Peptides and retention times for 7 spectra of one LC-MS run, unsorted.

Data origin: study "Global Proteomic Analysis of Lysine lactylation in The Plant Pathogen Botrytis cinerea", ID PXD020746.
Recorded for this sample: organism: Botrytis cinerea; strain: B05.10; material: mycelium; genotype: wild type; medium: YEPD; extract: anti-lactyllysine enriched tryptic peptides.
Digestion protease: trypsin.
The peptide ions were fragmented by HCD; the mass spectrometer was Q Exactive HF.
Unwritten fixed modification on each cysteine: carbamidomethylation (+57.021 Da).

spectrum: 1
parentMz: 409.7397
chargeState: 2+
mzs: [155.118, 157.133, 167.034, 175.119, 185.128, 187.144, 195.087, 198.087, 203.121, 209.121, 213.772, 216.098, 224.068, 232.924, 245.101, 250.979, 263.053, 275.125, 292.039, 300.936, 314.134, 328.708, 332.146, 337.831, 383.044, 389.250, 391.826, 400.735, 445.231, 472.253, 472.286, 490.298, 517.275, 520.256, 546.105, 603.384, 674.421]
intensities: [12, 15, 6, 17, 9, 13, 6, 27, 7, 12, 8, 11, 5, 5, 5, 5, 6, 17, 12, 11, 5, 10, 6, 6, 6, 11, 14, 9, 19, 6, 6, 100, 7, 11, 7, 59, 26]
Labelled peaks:
* 175.12 = y1 +R
* 389.25 = y2 +K(+86.04)
* 490.30 = y3 +T
* 603.38 = y4 +L
* 674.42 = y5 +A
* 216.10 = b3 +GSA
* 472.29 = y3-H2O
* 328.71 = y5-H2O++
* 198.09 = b3-H2O
* 400.74 = parent-H2O++
* 157.13 = AL-CO internal
* 185.13 = AL internal
Candidates:
  GSALTK(+86.04)R (confidence 90%)
RT (min): 17.6

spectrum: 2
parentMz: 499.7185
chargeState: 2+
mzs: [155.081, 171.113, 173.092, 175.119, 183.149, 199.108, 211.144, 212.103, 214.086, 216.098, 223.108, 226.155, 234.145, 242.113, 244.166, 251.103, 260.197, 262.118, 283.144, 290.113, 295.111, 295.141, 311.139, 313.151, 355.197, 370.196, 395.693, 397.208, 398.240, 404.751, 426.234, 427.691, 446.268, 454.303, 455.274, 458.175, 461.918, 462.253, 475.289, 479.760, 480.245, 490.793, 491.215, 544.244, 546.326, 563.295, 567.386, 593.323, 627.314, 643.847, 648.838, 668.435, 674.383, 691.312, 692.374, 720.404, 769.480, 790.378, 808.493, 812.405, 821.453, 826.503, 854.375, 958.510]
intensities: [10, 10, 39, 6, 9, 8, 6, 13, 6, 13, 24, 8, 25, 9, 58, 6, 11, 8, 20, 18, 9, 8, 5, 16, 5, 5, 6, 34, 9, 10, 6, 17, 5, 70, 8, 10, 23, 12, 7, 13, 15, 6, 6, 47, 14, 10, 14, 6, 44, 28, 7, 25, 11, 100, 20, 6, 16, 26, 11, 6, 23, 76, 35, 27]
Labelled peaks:
* 234.15 = y2 +SK
* 397.21 = y3 +Y
* 544.24 = y4 +M(+15.99)
* 691.31 = y5 +F
* 854.38 = y6 +Y
* 427.69 = y6++
* 480.25 = y4-CH4SO
* 627.31 = y5-CH4SO
* 790.38 = y6-CH4SO
* 395.69 = y6-CH4SO++
* 290.11 = b3-H2O
* 458.18 = YFM(+15.99) internal
Candidates:
  GSYFM(+15.99)YSK (confidence 99%)
RT (min): 31.8

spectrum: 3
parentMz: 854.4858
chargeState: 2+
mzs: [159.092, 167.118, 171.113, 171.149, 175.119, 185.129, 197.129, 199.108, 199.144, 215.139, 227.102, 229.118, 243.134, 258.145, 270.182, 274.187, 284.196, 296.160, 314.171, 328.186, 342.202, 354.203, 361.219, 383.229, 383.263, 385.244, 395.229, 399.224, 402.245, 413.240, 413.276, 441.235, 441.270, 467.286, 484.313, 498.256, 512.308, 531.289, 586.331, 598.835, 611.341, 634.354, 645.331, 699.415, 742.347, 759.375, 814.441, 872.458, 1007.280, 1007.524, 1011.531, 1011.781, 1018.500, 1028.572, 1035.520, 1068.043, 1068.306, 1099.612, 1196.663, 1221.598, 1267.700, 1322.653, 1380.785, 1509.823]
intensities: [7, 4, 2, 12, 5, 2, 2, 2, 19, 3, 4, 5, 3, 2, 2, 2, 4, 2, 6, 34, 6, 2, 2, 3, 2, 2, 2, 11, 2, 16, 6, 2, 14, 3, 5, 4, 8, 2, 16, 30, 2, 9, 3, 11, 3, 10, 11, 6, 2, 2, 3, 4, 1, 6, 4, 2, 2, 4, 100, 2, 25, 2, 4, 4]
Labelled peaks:
* 175.12 = y1 +R
* 274.19 = y2 +V
* 361.22 = y3 +S
* 586.33 = y5 +PQ
* 699.42 = y6 +L
* 814.44 = y7 +D
* 1028.57 = y8 +K(+86.04)
* 1099.61 = y9 +A
* 1196.66 = y10 +P
* 598.84 = y10++
* 1267.70 = y11 +A
* 634.35 = y11++
* 1380.79 = y12 +I
* 1509.82 = y13 +E
* 199.14 = b2 +VV
* 328.19 = b3 +E
* 441.27 = b4 +I
* 512.31 = b5 +A
* 171.15 = a2
* 413.28 = a4
* 484.31 = a5
* 185.13 = IA internal
* 215.14 = EI-CO internal
* 229.12 = VE internal
* 243.13 = EI internal
* 296.16 = EIA-H2O internal
* 314.17 = EIA internal
* 342.20 = VEI internal
* 383.23 = PAK(+86.04) internal
* 413.24 = VEIA internal
* 498.26 = PAK(+86.04)D internal
* 611.34 = PAK(+86.04)DL internal
Candidates:
  VVEIAPAK(+86.04)DLPQSVR (confidence 90%)
RT (min): 46.4

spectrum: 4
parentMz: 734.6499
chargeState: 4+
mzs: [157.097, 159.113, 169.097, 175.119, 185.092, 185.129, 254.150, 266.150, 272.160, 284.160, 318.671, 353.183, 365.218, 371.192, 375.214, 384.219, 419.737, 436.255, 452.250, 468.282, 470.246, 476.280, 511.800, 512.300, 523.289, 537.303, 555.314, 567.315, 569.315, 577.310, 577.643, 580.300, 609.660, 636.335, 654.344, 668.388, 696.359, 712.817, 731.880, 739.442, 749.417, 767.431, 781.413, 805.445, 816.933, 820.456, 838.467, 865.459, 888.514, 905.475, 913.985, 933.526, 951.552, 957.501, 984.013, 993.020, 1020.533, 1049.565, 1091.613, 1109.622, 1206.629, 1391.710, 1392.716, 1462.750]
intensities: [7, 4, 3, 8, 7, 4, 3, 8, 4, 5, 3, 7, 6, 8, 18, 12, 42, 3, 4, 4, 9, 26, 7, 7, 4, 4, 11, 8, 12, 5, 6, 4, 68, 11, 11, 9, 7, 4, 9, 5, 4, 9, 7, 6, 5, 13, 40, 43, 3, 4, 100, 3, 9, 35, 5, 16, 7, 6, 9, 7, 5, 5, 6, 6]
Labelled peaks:
* 175.12 = y1 +R
* 470.25 = y4 +SAH
* 569.32 = y5 +V
* 668.39 = y6 +V
* 805.45 = y7 +H
* 1020.53 = y9 +SQ
* 1206.63 = y11 +SV
* 1391.71 = y13 +GQ
* 696.36 = y13++
* 1462.75 = y14 +A
* 731.88 = y14++
* 781.41 = y15++ +V
* 816.93 = y16++ +A
* 865.46 = y17++ +P
* 577.31 = y17+++
* 913.99 = y18++ +P
* 609.66 = y18+++
* 957.50 = y19++ +S
* 993.02 = y20++ +A
* 1049.57 = y21++ +L
* 185.09 = b2 +PS
* 284.16 = b3 +V
* 371.19 = b4 +S
* 567.32 = b6 +PV
* 654.34 = b7 +S
* 767.43 = b8 +L
* 838.47 = b9 +A
* 951.55 = b10 +L
* 1109.62 = b12 +AS
* 905.48 = y18-NH3++
* 984.01 = y20-H2O++
* 266.15 = b3-H2O
* 353.18 = b4-H2O
* 636.34 = b7-H2O
* 749.42 = b8-H2O
* 820.46 = b9-H2O
* 1091.61 = b12-H2O
* 157.10 = a2
* 169.10 = PA internal
* 185.13 = LA internal
* 254.15 = SLA-H2O internal
* 272.16 = SLA internal
* 365.22 = PPAV internal
* 436.26 = PPAVA internal
* 468.28 = PVSLA internal
* 577.64 = y17+++ isotope
* 1392.72 = y13 isotope
Candidates:
  PSVSPVSLALASPPAVAGQSVSQHVVSAHR (confidence 99%)
RT (min): 46.9

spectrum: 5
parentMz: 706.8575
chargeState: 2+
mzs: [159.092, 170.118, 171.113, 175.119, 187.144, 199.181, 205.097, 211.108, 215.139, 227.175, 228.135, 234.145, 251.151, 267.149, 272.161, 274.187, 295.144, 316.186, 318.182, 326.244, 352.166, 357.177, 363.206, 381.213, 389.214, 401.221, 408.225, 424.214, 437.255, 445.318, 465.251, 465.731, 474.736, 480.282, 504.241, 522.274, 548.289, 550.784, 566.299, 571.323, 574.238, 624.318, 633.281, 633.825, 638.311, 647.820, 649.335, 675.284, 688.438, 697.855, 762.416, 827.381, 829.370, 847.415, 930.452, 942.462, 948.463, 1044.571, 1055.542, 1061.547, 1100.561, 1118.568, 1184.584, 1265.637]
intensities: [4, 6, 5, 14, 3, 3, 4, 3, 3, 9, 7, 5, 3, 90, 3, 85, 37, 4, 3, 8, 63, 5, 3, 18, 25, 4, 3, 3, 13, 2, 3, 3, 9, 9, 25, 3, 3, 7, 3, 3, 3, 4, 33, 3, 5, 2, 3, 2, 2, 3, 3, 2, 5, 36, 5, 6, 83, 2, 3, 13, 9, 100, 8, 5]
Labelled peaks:
* 175.12 = y1 +R
* 274.19 = y2 +V
* 389.21 = y3 +D
* 504.24 = y4 +D
* 633.28 = y5 +E
* 847.42 = y6 +K(+86.04)
* 424.21 = y6++
* 948.46 = y7 +T
* 474.74 = y7++
* 1061.55 = y8 +L
* 1118.57 = y9 +G
* 1265.64 = y10 +F
* 295.14 = b2 +FF
* 352.17 = b3 +G
* 465.25 = b4 +L
* 566.30 = b5 +T
* 930.45 = y7-H2O
* 465.73 = y7-H2O++
* 522.27 = y8-H2O++
* 1100.56 = y9-H2O
* 550.78 = y9-H2O++
* 624.32 = y10-H2O++
* 548.29 = b5-H2O
* 762.42 = b6-H2O
* 267.15 = a2
* 437.26 = a4
* 697.86 = parent-H2O++
* 171.11 = GL internal
* 187.14 = LT-CO internal
* 205.10 = FG internal
* 215.14 = LT internal
* 272.16 = GLT internal
* 316.19 = TK(+86.04) internal
* 318.18 = FGL internal
* 574.24 = K(+86.04)EDD internal
Candidates:
  FFGLTK(+86.04)EDDVR (confidence 90%)
RT (min): 52.4

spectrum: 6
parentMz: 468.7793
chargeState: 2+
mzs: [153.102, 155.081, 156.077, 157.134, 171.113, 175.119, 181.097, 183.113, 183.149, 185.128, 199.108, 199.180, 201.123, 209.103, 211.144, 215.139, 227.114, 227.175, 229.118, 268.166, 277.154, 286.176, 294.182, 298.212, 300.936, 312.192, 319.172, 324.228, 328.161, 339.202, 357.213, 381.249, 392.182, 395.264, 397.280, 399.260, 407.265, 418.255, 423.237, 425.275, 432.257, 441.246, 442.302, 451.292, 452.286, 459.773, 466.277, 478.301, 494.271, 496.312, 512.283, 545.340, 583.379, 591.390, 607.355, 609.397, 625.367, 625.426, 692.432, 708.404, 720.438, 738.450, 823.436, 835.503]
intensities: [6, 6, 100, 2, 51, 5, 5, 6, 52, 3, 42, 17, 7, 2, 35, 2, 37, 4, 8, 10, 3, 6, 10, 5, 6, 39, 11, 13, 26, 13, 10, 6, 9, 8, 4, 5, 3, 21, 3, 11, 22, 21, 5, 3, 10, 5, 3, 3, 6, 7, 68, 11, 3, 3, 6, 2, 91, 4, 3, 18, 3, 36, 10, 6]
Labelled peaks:
* 156.08 = y1 +H
* 227.11 = y2 +A
* 328.16 = y3 +T
* 441.25 = y4 +L
* 512.28 = y5 +A
* 625.37 = y6 +I
* 738.45 = y7 +I
* 835.50 = y8 +P
* 418.26 = y8++
* 199.11 = b2 +TP
* 312.19 = b3 +I
* 425.28 = b4 +I
* 496.31 = b5 +A
* 609.40 = b6 +L
* 209.10 = y2-H2O
* 423.24 = y4-H2O
* 494.27 = y5-H2O
* 607.36 = y6-H2O
* 720.44 = y7-H2O
* 181.10 = b2-H2O
* 294.18 = b3-H2O
* 407.27 = b4-H2O
* 478.30 = b5-H2O
* 591.39 = b6-H2O
* 692.43 = b7-H2O
* 171.11 = a2
* 397.28 = a4
* 459.77 = parent-H2O++
* 157.13 = IA-CO internal
* 183.15 = PI-CO internal
* 185.13 = IA internal
* 199.18 = II-CO internal
* 211.14 = PI internal
* 215.14 = LT internal
* 227.18 = II internal
* 268.17 = ALT-H2O internal
* 286.18 = ALT internal
* 298.21 = IIA internal
* 324.23 = PII internal
* 357.21 = ALTA internal
* 395.26 = PIIA internal
* 399.26 = IALT internal
Candidates:
  TPIIALTAH (confidence 99%)
RT (min): 39.9

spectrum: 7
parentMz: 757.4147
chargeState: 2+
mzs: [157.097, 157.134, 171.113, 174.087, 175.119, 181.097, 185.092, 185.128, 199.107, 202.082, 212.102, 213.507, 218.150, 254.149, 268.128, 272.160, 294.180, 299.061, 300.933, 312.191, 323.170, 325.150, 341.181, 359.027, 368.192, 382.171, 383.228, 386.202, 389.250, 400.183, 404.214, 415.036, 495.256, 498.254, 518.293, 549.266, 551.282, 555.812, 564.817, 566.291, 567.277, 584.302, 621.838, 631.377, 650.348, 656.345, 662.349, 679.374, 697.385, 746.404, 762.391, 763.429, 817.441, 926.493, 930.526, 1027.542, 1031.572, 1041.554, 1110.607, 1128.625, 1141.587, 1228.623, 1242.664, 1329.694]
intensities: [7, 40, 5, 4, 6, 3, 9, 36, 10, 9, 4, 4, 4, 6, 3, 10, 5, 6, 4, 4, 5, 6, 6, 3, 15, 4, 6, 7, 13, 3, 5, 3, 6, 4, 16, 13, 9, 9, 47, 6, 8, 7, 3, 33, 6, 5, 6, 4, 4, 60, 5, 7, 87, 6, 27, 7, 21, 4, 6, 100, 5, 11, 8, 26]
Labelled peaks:
* 175.12 = y1 +R
* 389.25 = y2 +K(+86.04)
* 518.29 = y3 +E
* 631.38 = y4 +I
* 746.40 = y5 +D
* 817.44 = y6 +A
* 930.53 = y7 +L
* 1031.57 = y8 +T
* 1128.63 = y9 +P
* 564.82 = y9++
* 1242.66 = y10 +N
* 621.84 = y10++
* 1329.69 = y11 +S
* 185.13 = b2 +AI
* 272.16 = b3 +S
* 386.20 = b4 +N
* 584.30 = b6 +PT
* 697.39 = b7 +L
* 1110.61 = y9-H2O
* 555.81 = y9-H2O++
* 656.35 = y11-H2O++
* 254.15 = b3-H2O
* 368.19 = b4-H2O
* 566.29 = b6-H2O
* 567.28 = b6-NH3
* 679.37 = b7-H2O
* 157.13 = a2
* 171.11 = PT-CO internal
* 174.09 = SN-CO internal
* 181.10 = PT-H2O internal
* 199.11 = PT internal
* 202.08 = SN internal
* 212.10 = NP internal
* 294.18 = PTL-H2O internal
* 312.19 = PTL internal
* 383.23 = PTLA internal
* 400.18 = SNPT internal
* 498.25 = PTLAD internal
Candidates:
  AISNPTLADIEK(+86.04)R (confidence 90%)
RT (min): 40.8